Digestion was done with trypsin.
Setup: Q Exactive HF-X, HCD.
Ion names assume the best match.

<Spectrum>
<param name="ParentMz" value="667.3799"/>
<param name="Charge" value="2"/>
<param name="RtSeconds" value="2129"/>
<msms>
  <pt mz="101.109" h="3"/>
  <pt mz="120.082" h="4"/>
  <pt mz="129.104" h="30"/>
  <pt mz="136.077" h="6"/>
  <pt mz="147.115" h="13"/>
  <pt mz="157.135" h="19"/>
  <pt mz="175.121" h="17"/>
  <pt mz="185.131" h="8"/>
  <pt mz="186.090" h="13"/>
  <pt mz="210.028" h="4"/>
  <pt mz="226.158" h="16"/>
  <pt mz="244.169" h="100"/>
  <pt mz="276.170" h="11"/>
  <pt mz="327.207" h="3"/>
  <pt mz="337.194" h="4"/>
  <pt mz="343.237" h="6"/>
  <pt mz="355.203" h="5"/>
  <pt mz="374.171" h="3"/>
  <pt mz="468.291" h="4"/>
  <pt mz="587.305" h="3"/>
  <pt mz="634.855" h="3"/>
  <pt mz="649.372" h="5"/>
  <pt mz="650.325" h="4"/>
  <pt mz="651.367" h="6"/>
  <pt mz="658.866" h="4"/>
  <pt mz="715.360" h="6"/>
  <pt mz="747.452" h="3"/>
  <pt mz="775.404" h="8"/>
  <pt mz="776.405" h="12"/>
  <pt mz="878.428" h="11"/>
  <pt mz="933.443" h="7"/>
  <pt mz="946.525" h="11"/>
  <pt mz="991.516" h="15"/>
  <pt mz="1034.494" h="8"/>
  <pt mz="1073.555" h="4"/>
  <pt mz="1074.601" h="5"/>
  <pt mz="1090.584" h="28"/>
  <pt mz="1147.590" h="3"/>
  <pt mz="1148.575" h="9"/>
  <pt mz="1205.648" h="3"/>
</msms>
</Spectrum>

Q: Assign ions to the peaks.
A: 101.109 is a(1), 129.104 is y(1)-H2O, 136.077 is imm(Y), 147.115 is y(1), 186.090 is int(QG), 226.158 is y(2)-H2O, 244.169 is y(2), 343.237 is y(3), 587.305 is b(5), 658.866 is precursor-NH3++, 715.360 is b(7), 747.452 is y(7), 878.428 is b(8), 991.516 is b(9), 1073.555 is b(10)-NH3, 1074.601 is y(10), 1090.584 is b(10), 1205.648 is y(11)

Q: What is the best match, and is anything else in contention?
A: KMQAQGAYLVPK [confident, 99%]

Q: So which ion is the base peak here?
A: The peak at m/z 244.169 comes from y(2), that is, the last 2 residues (PK), charge 1+.